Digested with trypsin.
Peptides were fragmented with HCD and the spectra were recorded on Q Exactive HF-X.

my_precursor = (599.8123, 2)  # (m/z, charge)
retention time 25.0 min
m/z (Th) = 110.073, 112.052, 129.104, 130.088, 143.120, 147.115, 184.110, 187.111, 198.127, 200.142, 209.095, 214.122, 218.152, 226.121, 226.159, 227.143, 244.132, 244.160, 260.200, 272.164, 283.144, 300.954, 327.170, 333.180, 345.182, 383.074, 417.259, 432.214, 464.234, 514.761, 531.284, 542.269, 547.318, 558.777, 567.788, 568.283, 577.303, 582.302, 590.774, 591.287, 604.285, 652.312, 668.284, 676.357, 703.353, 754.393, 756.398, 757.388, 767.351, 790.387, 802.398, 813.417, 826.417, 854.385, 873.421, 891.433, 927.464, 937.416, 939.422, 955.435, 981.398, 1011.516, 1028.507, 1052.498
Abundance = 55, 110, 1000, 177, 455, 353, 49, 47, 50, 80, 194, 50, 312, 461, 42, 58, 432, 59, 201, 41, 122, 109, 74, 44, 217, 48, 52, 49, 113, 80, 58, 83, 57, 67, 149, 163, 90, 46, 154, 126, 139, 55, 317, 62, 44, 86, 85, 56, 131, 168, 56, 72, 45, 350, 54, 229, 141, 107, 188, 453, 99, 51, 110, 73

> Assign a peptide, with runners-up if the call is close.
(+57.02)-LTNHETGEIK
Certainty: 0.85

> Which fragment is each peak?
y1+ 147.115, y2+ 260.200, y5+ 547.318, y6+ 676.357, y7+ 813.417, y8+ 927.464, y8++ 464.234, y9+ 1028.507, y9++ 514.761, b2+ 272.164, b5+ 652.312, b8+ 939.422, b9+ 1052.498, y1-H2O+ 129.104, y1-NH3+ 130.088, a1+ 143.120, H immonium 110.073

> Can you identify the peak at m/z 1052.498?
For m/z 1052.498, the assignment is b9+: the first 9 residues (LTNHETGEI), charge 1+.

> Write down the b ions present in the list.
b2, b5, b8 and b9.

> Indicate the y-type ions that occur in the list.
y1, y2, y5, y6, y7, y8 and y9.